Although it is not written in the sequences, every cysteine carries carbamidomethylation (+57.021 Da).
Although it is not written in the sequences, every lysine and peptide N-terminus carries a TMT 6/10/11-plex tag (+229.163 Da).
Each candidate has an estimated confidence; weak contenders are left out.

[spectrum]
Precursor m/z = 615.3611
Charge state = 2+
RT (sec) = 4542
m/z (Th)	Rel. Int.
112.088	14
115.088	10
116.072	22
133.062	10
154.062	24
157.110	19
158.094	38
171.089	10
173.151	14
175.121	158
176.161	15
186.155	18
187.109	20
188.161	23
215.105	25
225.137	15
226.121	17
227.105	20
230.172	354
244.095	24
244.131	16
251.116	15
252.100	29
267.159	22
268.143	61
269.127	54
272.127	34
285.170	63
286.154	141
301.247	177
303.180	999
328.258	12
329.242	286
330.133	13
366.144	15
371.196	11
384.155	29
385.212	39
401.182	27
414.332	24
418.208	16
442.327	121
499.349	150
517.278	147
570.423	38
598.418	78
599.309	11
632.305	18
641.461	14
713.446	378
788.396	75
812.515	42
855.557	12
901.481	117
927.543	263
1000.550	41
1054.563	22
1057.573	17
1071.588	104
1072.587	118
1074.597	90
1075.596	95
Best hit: VIGVDVDQR, probability 99%
Theoretical neutral mass: 1228.6978 Da
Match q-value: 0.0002
Source protein: Basic membrane lipoprotein (Dhaf_2259, B8FSS9)
Organism: Desulfitobacterium hafniense
Order taken from the database: none
Labelled peaks: {"y2": 303.180, "b5": 713.446, "tag ion": 230.172, "b1": 329.242, "b7": 927.543, "a1": 301.247, "y1": 175.121, "b3": 499.349, "y4": 517.278, "y2-NH3": 286.154, "b2": 442.327, "y8": 901.481, "b4": 598.418, "y7": 788.396, "y2-H2O": 285.170, "b6": 812.515, "internal IGVD": 385.212, "y1-NH3": 158.094, "a4": 570.423, "internal GVD": 272.127, "y3-NH3": 401.182, "internal VD": 215.105, "internal DQ": 244.095, "a2": 414.332, "internal VD-CO": 187.109, "y1-H2O": 157.110, "y5": 632.305, "y3": 418.208, "immonium R-NH3": 112.088, "internal DVD": 330.133, "internal GVDV": 371.196}

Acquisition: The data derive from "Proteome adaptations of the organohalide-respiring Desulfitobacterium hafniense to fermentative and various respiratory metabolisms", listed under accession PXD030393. The sample originates from Desulfitobacterium hafniense DCB-2. Conditions of this sample: strain: DCB-2; material: cells; extract: OFF-Gel peptide fraction; fraction: 01. For digestion, trypsin was used. These are HCD spectra acquired on Orbitrap Fusion Lumos.